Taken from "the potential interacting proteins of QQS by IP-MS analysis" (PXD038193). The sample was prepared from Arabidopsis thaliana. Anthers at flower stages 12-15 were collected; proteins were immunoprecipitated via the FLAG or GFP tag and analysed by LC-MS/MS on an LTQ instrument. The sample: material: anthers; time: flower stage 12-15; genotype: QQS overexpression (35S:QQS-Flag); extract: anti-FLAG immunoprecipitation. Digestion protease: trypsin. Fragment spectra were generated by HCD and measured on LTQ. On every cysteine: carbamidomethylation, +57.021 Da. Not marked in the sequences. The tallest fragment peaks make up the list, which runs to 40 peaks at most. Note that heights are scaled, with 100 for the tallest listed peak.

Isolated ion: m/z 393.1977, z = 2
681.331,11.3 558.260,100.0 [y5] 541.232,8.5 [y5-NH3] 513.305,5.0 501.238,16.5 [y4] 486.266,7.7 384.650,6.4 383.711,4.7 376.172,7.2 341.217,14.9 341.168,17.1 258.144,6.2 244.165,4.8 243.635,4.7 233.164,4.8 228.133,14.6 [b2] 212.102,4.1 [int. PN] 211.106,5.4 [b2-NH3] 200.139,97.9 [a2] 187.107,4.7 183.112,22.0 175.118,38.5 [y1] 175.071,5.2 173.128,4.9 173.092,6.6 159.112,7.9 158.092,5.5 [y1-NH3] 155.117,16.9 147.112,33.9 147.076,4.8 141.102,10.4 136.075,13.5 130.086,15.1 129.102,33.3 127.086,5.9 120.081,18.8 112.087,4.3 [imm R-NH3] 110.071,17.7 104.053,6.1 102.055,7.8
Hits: {"NIGPNDR": "85%"}
Modifications: none
Precursor error: -2.4 ppm
Explained intensity: 47%
Order taken from the database: N1-I2, P4-D6